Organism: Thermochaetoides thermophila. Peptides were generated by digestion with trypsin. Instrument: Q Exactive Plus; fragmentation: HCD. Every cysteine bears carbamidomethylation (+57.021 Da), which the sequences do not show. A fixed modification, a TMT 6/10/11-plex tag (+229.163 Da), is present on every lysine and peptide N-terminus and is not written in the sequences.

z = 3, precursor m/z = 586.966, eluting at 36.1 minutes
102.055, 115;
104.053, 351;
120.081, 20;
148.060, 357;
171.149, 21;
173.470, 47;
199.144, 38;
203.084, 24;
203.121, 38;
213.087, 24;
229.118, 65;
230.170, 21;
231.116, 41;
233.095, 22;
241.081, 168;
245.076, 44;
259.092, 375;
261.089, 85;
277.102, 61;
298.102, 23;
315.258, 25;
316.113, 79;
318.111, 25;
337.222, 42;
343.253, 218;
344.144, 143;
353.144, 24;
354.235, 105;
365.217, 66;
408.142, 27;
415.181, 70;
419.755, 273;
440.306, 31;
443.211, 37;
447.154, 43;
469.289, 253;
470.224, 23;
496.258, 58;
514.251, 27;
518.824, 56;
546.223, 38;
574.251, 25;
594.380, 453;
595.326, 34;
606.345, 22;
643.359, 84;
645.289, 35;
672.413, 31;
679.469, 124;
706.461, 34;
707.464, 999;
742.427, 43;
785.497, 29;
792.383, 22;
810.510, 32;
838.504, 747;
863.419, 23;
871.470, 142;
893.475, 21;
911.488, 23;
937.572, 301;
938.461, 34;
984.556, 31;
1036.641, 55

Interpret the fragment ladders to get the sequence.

The precursor ion at m/z 586.966 carries charge 3+, so its neutral mass is 1757.876 Da.

y-ion ladder, read starting at the C-terminus, from H2O plus a proton (19.018):
y1 148.060: +129.042 = E
y2 277.102: +129.042 = E
y3 408.142: +131.040 = M
Last y ion to whole peptide (MH+): 1350.74 = a gap that this step does not resolve

The b-ion series, read from the N-terminus, with a start of 1.007 (one proton):
b1 343.253: +342.246 = L/I with the terminal +229.16
b2 440.306: +97.053 = P
b4 594.380: +154.074 = tentatively G + P, order unknown
b5 707.464: +113.084 = L/I
b6 838.504: +131.040 = M
b7 937.572: +99.068 = V
b8 1036.641: +99.069 = V

Across the two ladders, b 1036.641 to the complement of y 408.142: 315.11 = tentatively E + W, order unknown

Combined: LP<gap 154.074>LMVV<gap 315.11>MEE. These steps give only the mass of each gap. L = Leu or Ile.

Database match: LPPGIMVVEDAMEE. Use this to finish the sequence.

PG accounts for the 154.074 gap (calc. 154.074).
EDA accounts for the 315.11 gap (calc. 315.107).
The peptide's calculated mass is 1757.878 Da.

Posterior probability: 0.99
Explained peaks: {"E immonium": 102.055, "M immonium": 104.053, "y_1+": 148.060, "internal VV-CO": 171.149, "internal VV": 199.144, "internal AM": 203.084, "internal MV-CO": 203.121, "internal VE": 229.118, "intact tag": 230.170, "internal MV": 231.116, "internal ME-CO": 233.095, "internal ED": 245.076, "y_2-H2O+": 259.092, "internal ME": 261.089, "y_2+": 277.102, "internal EDA-H2O": 298.102, "a_1+": 315.258, "internal EDA": 316.113, "internal DAM": 318.111, "b_1+": 343.253, "internal VED": 344.144, "internal PPGI": 365.217, "y_3+": 408.142, "internal VEDA": 415.181, "b_2+": 440.306, "internal VVED": 443.211, "internal EDAM": 447.154, "internal PPGIM": 496.258, "b_4+": 594.380, "internal PPGIMV": 595.326, "a_5+": 679.469, "b_5+": 707.464, "a_6+": 810.510, "b_6+": 838.504, "b_7+": 937.572, "b_8+": 1036.641}